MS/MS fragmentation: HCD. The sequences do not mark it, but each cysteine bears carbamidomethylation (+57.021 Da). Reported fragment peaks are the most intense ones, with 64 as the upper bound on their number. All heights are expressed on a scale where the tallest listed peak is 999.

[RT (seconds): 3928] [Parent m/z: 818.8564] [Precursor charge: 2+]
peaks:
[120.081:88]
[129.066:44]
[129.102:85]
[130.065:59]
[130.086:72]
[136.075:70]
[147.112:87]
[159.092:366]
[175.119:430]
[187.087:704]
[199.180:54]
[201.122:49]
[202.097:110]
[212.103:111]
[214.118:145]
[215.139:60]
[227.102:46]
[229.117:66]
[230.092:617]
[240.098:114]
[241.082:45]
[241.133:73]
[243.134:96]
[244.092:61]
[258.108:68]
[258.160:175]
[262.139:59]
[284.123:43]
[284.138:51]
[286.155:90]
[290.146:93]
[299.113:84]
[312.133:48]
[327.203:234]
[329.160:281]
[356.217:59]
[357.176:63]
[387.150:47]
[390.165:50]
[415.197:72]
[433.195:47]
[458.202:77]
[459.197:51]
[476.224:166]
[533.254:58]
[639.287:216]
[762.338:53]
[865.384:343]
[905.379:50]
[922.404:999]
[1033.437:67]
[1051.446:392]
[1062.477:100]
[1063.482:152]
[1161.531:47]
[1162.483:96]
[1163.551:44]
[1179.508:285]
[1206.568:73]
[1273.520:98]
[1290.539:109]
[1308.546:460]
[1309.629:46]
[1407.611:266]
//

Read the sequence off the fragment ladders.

With a charge of 2+, the precursor at m/z 818.8564 amounts to 1635.698 Da as a neutral molecule.

With water plus a proton (19.018) as the starting point, the y ladder from the C-terminus reads:
y1 175.119: +156.101 = R
y2 290.146: +115.027 = D
y3 476.224: +186.078 = W
y4 639.287: +163.063 = Y
y6 865.384: +226.097 = perhaps E + P (order unknown)
y7 922.404: +57.020 = G
y8 1051.446: +129.042 = E
y9 1179.508: +128.062 = Q
y10 1308.546: +129.038 = E
y11 1407.611: +99.065 = V
Between the last y ion and the whole peptide (MH+): 229.09 = perhaps Q + T (order unknown)

b series, reading in from the N-terminus, initial value a proton (1.007):
b ion 230.092: +229.085 = perhaps D + N (order unknown)
b ion 329.160: +99.068 = V
b ion 458.202: +129.042 = E

From these steps alone: (229.085 Da)VEQEG(226.097 Da)YWDR.

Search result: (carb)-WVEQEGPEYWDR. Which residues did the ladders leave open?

229.085 = (carb)-W (calculated 229.085)
226.097 = PE (calculated 226.095)
Peptide mass: 1635.695 Da (calculated).

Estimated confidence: 0.99
Identified fragments: y7 922.404, b1 230.092, y10 1308.546, y1 175.119, y8 1051.446, Imm-W 159.092, y6 865.384, y9 1179.508, b2 329.160, y11 1407.611, y4 639.287, y3 476.224, internal EQ-H2O 240.098, a1 202.097, y10-H2O 1290.539, y9-NH3 1162.483, y2 290.146, b3 458.202, Imm-Y 136.075, internal EQ 258.108, y8-H2O 1033.437, internal VE 229.117, internal VEQ 357.176, y3-NH3 459.197, y7-NH3 905.379, internal PEY 390.165, internal VE-CO 201.122, y6++ 433.195, internal EQE 387.150, internal PE 227.102, internal EGP 284.123